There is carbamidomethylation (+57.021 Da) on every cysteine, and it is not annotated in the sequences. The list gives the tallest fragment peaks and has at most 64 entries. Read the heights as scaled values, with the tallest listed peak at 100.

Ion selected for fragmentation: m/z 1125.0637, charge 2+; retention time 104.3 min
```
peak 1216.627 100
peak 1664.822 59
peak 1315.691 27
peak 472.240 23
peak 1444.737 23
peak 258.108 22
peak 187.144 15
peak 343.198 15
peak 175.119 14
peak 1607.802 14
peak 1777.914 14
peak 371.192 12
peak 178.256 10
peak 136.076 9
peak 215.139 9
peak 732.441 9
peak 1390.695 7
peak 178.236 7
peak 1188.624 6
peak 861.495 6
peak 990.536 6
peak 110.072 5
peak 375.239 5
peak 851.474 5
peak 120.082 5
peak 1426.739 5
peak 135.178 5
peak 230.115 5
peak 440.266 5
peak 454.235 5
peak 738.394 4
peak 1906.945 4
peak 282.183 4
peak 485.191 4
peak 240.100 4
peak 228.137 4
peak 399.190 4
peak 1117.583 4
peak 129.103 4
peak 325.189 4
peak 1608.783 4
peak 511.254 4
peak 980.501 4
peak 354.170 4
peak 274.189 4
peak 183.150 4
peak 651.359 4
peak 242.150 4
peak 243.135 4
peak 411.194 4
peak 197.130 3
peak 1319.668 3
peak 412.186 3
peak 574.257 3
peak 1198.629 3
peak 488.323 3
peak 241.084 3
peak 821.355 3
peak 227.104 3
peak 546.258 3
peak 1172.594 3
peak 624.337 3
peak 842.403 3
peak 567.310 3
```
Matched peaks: 175.119 is y(1); 274.189 is y(2); 375.239 is y(3); 488.323 is y(4); 732.441 is y(6); 861.495 is y(7); 990.536 is y(8); 1216.627 is y(10); 1315.691 is y(11); 1444.737 is y(12); 1607.802 is y(13); 1664.822 is y(14); 1777.914 is y(15); 1906.945 is y(16); 215.139 is b(2); 343.198 is b(3); 472.240 is b(4); 1198.629 is y(10)-18; 1426.739 is y(12)-18; 197.130 is b(2)-18; 325.189 is b(3)-18; 454.235 is b(4)-18; 567.310 is b(5)-18; 624.337 is b(6)-18; 187.144 is a(2); 227.104 is PE internal; 230.115 is QE-28 internal; 240.100 is QE-18 internal; 242.150 is IQ internal; 243.135 is EI internal; 258.108 is QE internal; 371.192 is IQE internal; 485.191 is PEEE internal; 136.076 is imm(Y)
Call: TIQEIGYEVPEEEMLLTVR, 90%
Modifications: none | Elemental formula: C99H161N23O34S | Explained intensity: 77% | Observed mass: 2248.113 Da

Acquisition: The sample is from Moorella thermoacetica ATCC 39073. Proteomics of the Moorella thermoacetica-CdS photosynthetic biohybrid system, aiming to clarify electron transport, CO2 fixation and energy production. Sample conditions: strain: ATCC 39073. Protein digestion was performed with trypsin. The instrument was Orbitrap Fusion Lumos, and the fragmentation method was HCD.